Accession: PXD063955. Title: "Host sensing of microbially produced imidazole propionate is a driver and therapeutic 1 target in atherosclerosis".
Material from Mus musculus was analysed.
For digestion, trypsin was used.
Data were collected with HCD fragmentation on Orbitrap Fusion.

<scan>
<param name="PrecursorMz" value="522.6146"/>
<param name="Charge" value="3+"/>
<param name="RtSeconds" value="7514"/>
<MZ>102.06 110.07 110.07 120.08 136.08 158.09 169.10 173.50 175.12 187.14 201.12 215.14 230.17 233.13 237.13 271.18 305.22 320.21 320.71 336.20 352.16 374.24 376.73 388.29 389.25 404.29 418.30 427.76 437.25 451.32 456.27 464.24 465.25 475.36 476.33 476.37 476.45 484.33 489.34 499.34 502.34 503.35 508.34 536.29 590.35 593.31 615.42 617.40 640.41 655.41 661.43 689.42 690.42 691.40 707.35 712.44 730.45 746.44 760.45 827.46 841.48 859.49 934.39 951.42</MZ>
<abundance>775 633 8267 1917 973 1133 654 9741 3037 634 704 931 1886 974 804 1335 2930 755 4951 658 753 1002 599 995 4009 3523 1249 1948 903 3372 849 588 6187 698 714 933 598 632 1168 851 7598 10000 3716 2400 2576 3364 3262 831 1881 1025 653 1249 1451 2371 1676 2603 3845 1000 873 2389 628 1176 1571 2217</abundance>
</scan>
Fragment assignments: 102.06 [immonium E], 158.09 [y1-NH3], 175.12 [y1], 271.18 [y2-NH3], 305.22 [intact tag], 389.25 [y3], 437.25 [a1], 465.25 [b1], 484.33 [y4-H2O], 502.34 [y4], 536.29 [b2], 593.31 [b3], 615.42 [y5], 707.35 [b4], 712.44 [y6-H2O], 730.45 [y6], 841.48 [y7-H2O], 859.49 [y7], 934.39 [b6-NH3], 951.42 [b6]
Shortlist:
1) [+304.2071]-C[+57.0215]AGNEDIITLR | 99%
Elemental formula: C59[13C]7H113N17[15N]2O22S | Calculated mass: 1564.8204 Da | Bond coverage: 9 of 10 | From protein: Proliferating cell nuclear antigen (Pcna, P17918) | Taxon: Mus musculus | Residues whose order the peaks leave open: T9-L10